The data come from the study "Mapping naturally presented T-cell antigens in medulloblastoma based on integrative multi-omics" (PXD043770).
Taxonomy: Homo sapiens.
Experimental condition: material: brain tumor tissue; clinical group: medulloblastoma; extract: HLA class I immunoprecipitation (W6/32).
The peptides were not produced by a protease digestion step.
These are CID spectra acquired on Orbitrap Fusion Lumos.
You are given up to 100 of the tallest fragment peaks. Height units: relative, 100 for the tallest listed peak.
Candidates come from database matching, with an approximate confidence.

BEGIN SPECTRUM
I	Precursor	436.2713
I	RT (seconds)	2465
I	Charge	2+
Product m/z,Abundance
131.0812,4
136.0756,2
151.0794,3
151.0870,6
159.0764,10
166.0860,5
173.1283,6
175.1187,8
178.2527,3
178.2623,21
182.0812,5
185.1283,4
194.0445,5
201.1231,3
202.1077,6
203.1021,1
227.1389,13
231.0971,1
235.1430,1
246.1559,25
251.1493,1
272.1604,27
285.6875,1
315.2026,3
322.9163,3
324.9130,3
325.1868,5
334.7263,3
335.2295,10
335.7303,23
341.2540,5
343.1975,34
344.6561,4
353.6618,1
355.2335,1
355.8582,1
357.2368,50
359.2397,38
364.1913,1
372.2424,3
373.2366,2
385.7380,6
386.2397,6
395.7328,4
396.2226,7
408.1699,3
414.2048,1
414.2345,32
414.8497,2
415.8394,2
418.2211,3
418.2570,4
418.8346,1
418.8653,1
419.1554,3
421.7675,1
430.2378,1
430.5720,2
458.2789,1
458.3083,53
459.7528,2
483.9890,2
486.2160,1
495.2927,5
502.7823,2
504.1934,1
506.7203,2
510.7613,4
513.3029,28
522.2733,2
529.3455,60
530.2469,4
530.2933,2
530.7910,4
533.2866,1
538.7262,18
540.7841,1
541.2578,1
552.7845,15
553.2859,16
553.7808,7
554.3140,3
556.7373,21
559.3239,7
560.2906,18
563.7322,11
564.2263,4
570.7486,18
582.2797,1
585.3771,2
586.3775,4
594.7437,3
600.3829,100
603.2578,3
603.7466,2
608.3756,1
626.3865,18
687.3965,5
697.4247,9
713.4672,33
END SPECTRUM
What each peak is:
175.12	y1 +R
246.16	y2 +A
359.24	y3 +I
458.31	y4 +V
529.35	y5 +A
600.38	y6 +A
713.47	y7 +I
357.24	y7^2
159.08	b2 +SA
272.16	b3 +I
343.20	b4 +A
414.23	b5 +A
513.30	b6 +V
626.39	b7 +I
697.42	b8 +A
325.19	b4-H2O
396.22	b5-H2O
495.29	b6-H2O
608.38	b7-H2O
131.08	a2
315.20	a4
386.24	a5
185.13	int. AI
355.23	int. IAAV
Putative peptide: SAIAAVIAR
Assignment confidence: 0.99
Chemical formula: C38H70N12O11
Monoisotopic mass: 870.5287 Da
Share of listed intensity explained: 60%
Backbone bonds with an ion: 7 of 8
Taxon: Homo sapiens